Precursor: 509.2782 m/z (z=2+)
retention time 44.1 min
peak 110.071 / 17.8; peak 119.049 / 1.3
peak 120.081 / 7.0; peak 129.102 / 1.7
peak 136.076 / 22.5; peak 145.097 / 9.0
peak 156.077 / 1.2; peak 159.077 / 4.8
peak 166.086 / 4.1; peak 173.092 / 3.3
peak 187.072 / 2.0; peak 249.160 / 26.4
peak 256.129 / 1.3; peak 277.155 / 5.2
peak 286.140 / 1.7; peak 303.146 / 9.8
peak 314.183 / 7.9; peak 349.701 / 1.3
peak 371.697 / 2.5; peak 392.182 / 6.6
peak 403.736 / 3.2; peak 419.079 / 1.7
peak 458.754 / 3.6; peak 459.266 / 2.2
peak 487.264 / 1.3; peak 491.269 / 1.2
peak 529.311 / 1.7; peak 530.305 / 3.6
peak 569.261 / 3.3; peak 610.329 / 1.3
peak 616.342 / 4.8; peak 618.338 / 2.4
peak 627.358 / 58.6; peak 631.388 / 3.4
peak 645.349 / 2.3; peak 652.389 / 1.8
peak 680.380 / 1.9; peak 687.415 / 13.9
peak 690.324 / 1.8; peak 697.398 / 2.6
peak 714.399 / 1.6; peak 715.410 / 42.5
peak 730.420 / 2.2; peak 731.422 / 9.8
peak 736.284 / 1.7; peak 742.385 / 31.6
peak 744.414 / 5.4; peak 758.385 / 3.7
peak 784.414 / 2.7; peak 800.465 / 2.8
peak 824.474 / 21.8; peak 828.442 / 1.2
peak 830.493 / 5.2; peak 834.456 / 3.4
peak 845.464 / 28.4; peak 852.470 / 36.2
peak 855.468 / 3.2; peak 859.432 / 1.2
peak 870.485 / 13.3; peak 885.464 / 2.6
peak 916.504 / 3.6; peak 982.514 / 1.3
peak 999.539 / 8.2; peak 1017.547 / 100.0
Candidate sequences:
- TATVRSVHF (prob. 99%)
Modified residues: none
Molecular formula: C45H72N14O13
Calculated monoisotopic mass: 1016.5403 Da
Error: +1.5 ppm
Explained intensity: 55%
From protein: POC1 centriolar protein homolog A (POC1A, Q8NBT0)
Residues: 103-111
Precursor neutral mass: 1016.542 Da
Peak identities: y1 +F at 166.086; y2 +H at 303.146; y5 +RSV at 645.349; y6 +V at 744.414; y7 +T at 845.464; y8 +A at 916.504; y8^2 at 458.754; b2 +TA at 173.092; b5 +TVR at 529.311; b6 +S at 616.342; b7 +V at 715.410; b8 +H at 852.470; y7-NH3 at 828.442; b3-H2O at 256.129; b7-H2O at 697.398; b8-H2O at 834.456; a2 at 145.097; a7 at 687.415; a8 at 824.474; precursor at 1017.547; imm H at 110.071; imm F at 120.081

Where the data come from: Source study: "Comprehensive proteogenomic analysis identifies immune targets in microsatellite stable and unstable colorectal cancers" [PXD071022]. The material is from Homo sapiens. Digestion: none; peptides measured without protease treatment. For these measurements the instrument was Orbitrap Ascend.